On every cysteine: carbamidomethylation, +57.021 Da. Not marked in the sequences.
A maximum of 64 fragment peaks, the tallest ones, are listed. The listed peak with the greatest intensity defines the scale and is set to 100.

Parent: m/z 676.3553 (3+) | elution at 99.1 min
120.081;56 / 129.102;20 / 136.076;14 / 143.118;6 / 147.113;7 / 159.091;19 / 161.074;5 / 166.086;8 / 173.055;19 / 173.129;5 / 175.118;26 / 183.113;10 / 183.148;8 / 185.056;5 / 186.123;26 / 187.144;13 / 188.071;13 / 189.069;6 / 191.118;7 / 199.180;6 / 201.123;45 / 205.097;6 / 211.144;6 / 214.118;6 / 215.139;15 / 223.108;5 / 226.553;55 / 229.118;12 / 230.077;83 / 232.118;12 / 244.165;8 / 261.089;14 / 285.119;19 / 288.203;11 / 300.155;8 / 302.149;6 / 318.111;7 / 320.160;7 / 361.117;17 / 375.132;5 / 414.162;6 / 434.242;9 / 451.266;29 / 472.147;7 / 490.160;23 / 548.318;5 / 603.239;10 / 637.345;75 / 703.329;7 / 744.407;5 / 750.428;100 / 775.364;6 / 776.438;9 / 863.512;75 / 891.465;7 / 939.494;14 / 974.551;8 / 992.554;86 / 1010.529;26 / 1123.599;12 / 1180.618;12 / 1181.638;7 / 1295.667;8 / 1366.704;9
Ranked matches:
#1 EVAFTLADGIAYVEAAMKK [0.99]
Modifications: none
Elemental formula: C92H147N21O28S
Theoretical neutral mass: 2026.0445 Da
Precursor mass error: -0.2 ppm
Matched intensity: 22%
Bonds covered: 10 of 18
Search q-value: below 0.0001
Organism: Fervidobacterium pennivorans
Observed mass: 2026.044 Da
Termini: one end was not made by the enzyme
Order taken from the database: E1-V2, F4-L6, D8-G9, V13-E14, A15-K18
Fragment matches:
m/z 120.081: immonium F
m/z 129.102: y1-H2O
m/z 136.076: immonium Y
m/z 147.113: y1
m/z 201.123: a2
m/z 229.118: b2
m/z 300.155: b3
m/z 302.149: AFT-H2O internal
m/z 320.160: AFT internal
m/z 548.318: y5
m/z 776.438: y7
m/z 891.465: y17-NH3(2+)
m/z 939.494: y8
m/z 1010.529: y9
m/z 1123.599: y10
m/z 1295.667: y12
m/z 1366.704: y13

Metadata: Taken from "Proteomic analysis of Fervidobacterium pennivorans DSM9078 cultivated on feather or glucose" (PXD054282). The origin of the sample is Fervidobacterium pennivorans DSM 9078. Conditions of this sample: strain: DSM 9078; genome: CP003260. The enzyme used for digestion was trypsin. The mass spectrometer was Orbitrap Exploris 480.